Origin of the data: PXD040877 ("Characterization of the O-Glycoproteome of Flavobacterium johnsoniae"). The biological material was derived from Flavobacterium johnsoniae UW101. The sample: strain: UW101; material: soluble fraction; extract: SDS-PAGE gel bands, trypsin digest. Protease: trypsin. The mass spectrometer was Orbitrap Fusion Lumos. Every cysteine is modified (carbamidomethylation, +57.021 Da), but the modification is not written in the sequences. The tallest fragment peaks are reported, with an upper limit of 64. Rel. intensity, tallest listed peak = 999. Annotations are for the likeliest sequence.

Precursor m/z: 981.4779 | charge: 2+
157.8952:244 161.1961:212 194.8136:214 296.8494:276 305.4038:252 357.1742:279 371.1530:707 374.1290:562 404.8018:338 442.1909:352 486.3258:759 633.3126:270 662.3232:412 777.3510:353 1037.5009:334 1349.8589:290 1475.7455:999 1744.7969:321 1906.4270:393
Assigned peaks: 374.1290: b4; 662.3232: y5; 777.3510: y6; 1037.5009: y8; 1475.7455: y12
Proposed peptide: SGNDLPDILFLDLNM[Dioxidation]PR
P(correct): 35%
Other candidates: none of these, 65%
Precursor neutral mass: 1960.941 Da